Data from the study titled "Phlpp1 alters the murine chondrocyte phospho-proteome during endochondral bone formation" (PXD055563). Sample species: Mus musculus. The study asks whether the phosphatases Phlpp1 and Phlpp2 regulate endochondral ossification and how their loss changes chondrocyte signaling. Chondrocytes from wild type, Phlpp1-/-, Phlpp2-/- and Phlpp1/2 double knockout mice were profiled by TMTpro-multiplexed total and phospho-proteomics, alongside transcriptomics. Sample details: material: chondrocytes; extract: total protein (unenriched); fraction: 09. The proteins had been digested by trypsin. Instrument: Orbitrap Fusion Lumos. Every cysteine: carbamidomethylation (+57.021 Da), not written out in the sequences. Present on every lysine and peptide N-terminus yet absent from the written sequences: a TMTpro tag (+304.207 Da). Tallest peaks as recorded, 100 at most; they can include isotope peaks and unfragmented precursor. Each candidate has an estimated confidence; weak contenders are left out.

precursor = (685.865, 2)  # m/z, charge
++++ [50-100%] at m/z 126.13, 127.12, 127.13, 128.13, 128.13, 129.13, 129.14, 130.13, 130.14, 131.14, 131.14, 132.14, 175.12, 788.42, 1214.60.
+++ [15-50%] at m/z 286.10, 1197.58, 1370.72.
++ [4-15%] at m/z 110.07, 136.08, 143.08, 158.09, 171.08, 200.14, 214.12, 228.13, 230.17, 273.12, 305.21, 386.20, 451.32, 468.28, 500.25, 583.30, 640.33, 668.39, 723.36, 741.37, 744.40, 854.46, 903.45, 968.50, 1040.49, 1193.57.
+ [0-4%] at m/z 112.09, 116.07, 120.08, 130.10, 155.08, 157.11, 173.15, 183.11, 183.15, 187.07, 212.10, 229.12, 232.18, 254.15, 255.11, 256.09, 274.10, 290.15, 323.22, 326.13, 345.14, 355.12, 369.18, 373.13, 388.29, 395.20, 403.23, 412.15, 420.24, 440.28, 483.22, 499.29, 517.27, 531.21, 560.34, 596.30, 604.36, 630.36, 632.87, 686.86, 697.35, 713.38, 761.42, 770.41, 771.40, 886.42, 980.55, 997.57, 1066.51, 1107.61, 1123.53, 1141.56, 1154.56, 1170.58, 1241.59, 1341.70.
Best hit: YN[+0.9840]GTLNLDR, probability 99%
Modified residues: deamidation on N2; Theoretical neutral mass: 1369.7162 Da; Matched intensity: 75%; Bonds covered: 8 of 8; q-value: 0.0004; Source protein: Fatty acid synthase (Fasn, P19096); Species: Mus musculus; Neutral mass: 1369.715 Da
Matched peaks: imm R-NH3 (112.09), reporter (126.13), reporter (127.12), reporter (127.13), reporter (128.13), reporter (128.13), reporter (129.13), reporter (129.14), reporter (130.13), reporter (130.14), reporter (131.14), reporter (131.14), reporter (132.14), imm Y (136.08), y1-H2O (157.11), y1-NH3 (158.09), y1 (175.12), internal N[+0.9840]GT-H2O (256.09), y2-NH3 (273.12), internal N[+0.9840]GT (274.10), y2 (290.15), tag ion (305.21), y3-NH3 (386.20), y3 (403.23), a1 (440.28), b1 (468.28), y4-NH3 (500.25), y4 (517.27), b2 (583.30), y5 (630.36), b3 (640.33), a4 (713.38), b4-H2O (723.36), b4 (741.37), y7-H2O (770.41), y7-NH3 (771.40), y7 (788.42), b5 (854.46), y8-NH3 (886.42), y8 (903.45), b6 (968.50), p (1370.72)